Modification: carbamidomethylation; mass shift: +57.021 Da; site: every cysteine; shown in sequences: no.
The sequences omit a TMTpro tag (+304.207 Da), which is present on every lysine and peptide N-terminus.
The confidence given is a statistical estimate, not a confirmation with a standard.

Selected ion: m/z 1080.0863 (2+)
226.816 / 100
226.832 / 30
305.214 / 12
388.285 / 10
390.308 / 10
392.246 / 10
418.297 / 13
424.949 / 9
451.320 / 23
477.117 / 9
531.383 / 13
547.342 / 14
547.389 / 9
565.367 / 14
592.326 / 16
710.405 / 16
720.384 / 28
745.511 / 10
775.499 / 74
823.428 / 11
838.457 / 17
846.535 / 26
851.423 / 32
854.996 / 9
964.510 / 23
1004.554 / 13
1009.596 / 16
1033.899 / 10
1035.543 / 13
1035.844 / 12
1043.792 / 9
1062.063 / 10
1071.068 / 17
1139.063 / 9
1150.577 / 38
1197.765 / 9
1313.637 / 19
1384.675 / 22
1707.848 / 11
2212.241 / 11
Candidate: SAEQMLADYAPLNK
Confidence in the match: 99%
Modified residues: only the fixed ones | Calculated mass: 2158.1589 Da | Intensity explained: 50% | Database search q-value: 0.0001 | Precursor neutral mass: 2158.158 Da
Fragment annotation: 305.214 intact tag, 392.246 b1, 451.320 y1, 565.367 y2, 592.326 b3, 720.384 b4, 775.499 y4, 823.428 a5, 846.535 y5, 851.423 b5, 964.510 b6, 1009.596 y6, 1035.543 b7, 1150.577 b8, 1313.637 b9, 1384.675 b10

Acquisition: Proteins were cut into peptides with trypsin. The instrument used was Orbitrap Fusion Lumos.